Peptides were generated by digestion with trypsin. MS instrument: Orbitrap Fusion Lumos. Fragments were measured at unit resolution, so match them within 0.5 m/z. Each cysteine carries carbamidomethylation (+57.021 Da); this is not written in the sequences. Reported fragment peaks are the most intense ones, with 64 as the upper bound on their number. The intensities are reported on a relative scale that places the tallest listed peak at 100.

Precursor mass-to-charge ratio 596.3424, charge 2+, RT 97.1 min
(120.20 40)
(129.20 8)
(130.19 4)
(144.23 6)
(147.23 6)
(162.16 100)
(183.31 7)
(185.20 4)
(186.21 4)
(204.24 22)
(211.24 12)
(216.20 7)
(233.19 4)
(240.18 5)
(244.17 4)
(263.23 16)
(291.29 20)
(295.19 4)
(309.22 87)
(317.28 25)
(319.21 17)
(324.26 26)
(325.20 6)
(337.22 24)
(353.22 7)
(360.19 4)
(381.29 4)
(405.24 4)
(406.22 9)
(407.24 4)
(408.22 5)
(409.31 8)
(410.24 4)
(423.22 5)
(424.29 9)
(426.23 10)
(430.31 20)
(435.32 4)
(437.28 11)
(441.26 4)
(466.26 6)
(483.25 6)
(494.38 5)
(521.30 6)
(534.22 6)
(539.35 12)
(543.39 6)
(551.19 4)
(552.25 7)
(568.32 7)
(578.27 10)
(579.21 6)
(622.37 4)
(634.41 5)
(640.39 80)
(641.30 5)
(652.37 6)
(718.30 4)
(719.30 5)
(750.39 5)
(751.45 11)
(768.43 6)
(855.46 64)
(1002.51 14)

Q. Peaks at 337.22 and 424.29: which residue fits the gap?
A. The step is 87.07; serine (S) has residue mass 87.03 and matches it.

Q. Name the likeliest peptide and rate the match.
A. [Acetyl]-FFSQPLLLGK 85%

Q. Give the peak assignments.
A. 147.23 is y1, 204.24 is y2, 317.28 is y3, 430.31 is y4, 543.39 is y5, 640.39 is y6, 768.43 is y7, 855.46 is y8, 1002.51 is y9, 337.22 is b2, 424.29 is b3, 552.25 is b4, 129.20 is y1-H2O, 186.21 is y2-H2O, 751.45 is y7-NH3, 319.21 is b2-H2O, 406.22 is b3-H2O, 534.22 is b4-H2O, 162.16 is a1, 309.22 is a2, 120.20 is imm(F), 641.30 is y6 isotope

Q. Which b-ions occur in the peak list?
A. b2, b3 and b4.